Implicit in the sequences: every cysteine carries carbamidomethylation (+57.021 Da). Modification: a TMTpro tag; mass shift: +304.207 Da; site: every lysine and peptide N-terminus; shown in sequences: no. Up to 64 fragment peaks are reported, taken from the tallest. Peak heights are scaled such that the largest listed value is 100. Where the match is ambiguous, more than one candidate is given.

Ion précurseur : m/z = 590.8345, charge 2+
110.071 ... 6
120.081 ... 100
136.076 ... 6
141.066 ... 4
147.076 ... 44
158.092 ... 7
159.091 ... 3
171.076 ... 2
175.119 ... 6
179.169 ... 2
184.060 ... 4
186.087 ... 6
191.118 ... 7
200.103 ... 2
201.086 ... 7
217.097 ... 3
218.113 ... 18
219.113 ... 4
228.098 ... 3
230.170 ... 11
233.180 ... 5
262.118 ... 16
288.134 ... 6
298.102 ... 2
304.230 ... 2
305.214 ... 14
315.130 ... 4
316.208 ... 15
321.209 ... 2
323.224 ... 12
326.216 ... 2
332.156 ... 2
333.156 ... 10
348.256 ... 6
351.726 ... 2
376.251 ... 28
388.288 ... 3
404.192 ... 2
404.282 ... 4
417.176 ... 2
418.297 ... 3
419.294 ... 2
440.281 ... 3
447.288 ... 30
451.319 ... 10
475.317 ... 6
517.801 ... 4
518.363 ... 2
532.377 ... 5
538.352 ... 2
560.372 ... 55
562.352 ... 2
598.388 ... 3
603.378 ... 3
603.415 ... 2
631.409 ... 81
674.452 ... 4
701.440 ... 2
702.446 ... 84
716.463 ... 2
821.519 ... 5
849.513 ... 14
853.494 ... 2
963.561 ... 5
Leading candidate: AALAAFNAQ
Assignment confidence: 0.99
Mods: only the fixed ones | Chemical formula: C47[13C]7H86N12[15N]2O15 | Theoretical neutral mass: 1179.6573 Da | Precursor mass error: -2.4 ppm | Intensity explained: 79% | Bonds covered: 8 of 8 | Species: Homo sapiens | Specificity: one end was not made by the enzyme | Stretches of unproven order: none
Labelled peaks:
110.071 ... 6 none
120.081 ... 100 imm F
136.076 ... 6 none
141.066 ... 4 none
147.076 ... 44 y1
158.092 ... 7 internal NA-CO
159.091 ... 3 none
171.076 ... 2 none
175.119 ... 6 none
179.169 ... 2 none
184.060 ... 4 none
186.087 ... 6 internal NA
191.118 ... 7 internal AF-CO
200.103 ... 2 y2-H2O
201.086 ... 7 y2-NH3
217.097 ... 3 none
218.113 ... 18 y2
219.113 ... 4 internal AF
228.098 ... 3 none
230.170 ... 11 none
233.180 ... 5 none
262.118 ... 16 internal FN
288.134 ... 6 none
298.102 ... 2 none
304.230 ... 2 none
305.214 ... 14 whole tag
315.130 ... 4 y3-NH3
316.208 ... 15 none
321.209 ... 2 none
323.224 ... 12 none
326.216 ... 2 none
332.156 ... 2 y3
333.156 ... 10 internal AFN
348.256 ... 6 a1
351.726 ... 2 none
376.251 ... 28 b1
388.288 ... 3 none
404.192 ... 2 internal AAFN
404.282 ... 4 none
417.176 ... 2 none
418.297 ... 3 none
419.294 ... 2 a2
440.281 ... 3 none
447.288 ... 30 b2
451.319 ... 10 none
475.317 ... 6 none
517.801 ... 4 none
518.363 ... 2 none
532.377 ... 5 a3
538.352 ... 2 none
560.372 ... 55 b3
562.352 ... 2 none
598.388 ... 3 none
603.378 ... 3 none
603.415 ... 2 a4
631.409 ... 81 b4
674.452 ... 4 a5
701.440 ... 2 none
702.446 ... 84 b5
716.463 ... 2 none
821.519 ... 5 a6
849.513 ... 14 b6
853.494 ... 2 none
963.561 ... 5 b7

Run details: The material is from Homo sapiens. Digestion was done with trypsin. Tandem mass spectra were obtained on Orbitrap Exploris 480 by means of HCD fragmentation.